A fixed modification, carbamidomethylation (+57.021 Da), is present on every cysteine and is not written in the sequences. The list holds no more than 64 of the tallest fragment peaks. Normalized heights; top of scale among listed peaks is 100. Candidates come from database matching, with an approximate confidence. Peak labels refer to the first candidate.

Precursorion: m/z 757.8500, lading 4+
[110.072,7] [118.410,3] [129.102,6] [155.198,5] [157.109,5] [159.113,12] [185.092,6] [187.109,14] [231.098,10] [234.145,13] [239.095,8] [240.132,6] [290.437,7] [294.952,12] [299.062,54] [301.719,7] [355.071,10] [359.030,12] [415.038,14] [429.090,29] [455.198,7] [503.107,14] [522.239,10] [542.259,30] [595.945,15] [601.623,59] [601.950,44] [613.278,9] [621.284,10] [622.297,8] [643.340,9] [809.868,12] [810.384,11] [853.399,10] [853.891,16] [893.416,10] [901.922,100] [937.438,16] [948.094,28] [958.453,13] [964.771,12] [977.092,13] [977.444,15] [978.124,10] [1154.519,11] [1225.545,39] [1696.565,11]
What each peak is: 234.145 = y2+, 621.284 = y6+, 958.453 = y9+, 809.868 = y16++, 853.399 = y17++, 901.922 = y18++, 601.623 = y18+++, 937.438 = y19++, 187.109 = b2+, 1154.519 = b10+, 1225.545 = b11+, 613.278 = b11++, 129.102 = y1-H2O+, 893.416 = y18-NH3++, 159.113 = a2+, 185.092 = int(PS), 110.072 = immonium H
Putative IDs:
  VSTMNHPQMQAPSGMNGTSLSHLSNGESK with an M+1 precursor	90%
Monoisotopic mass: 3026.3644 Da
From protein: Trinucleotide repeat-containing gene 6A protein (TNRC6A, Q8NDV7)
Protein positions: 485-513
Protein's organism: Homo sapiens
Neutral mass: 3027.371 Da (M+1 peak)

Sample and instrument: This one is from Homo sapiens. Proteins were digested with trypsin. Peptides were fragmented with HCD.